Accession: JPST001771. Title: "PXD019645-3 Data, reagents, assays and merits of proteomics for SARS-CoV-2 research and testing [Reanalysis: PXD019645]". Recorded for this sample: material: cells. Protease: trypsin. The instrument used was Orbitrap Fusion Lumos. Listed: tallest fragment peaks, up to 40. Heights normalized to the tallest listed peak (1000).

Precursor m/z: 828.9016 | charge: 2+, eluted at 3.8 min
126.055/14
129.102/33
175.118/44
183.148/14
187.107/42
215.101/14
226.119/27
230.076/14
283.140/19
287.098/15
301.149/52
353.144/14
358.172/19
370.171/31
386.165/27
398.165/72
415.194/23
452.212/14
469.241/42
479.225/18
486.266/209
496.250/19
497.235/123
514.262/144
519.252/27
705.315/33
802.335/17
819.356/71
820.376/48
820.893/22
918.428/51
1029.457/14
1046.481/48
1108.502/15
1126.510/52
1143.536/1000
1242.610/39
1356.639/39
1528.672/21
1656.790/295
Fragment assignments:
175.118	y1
519.252	y4
705.315	y6
819.356	y7
918.428	y8
1046.481	y9
1143.536	y10
1242.610	y11
1356.639	y12
1528.672	y14
301.149	b3
415.194	b4
514.262	b5
802.335	y7-NH3
1029.457	y9-NH3
1126.510	y10-NH3
283.140	b3-H2O
398.165	b4-NH3
496.250	b5-H2O
497.235	b5-NH3
486.266	a5
820.376	p-NH3++
1656.790	p
226.119	int(PQ)
230.076	int(DN)
287.098	int(GDN)
386.165	int(GDNV)
Potential peptides:
1. KGDNVPQVNGENTER [high, 99%]
Mods: none; Calculated mass: 1655.7863 Da; Intensity explained: 90%; Bond coverage: 10 of 14; Order taken from the database: G2-D3, G10-E11, N12-E14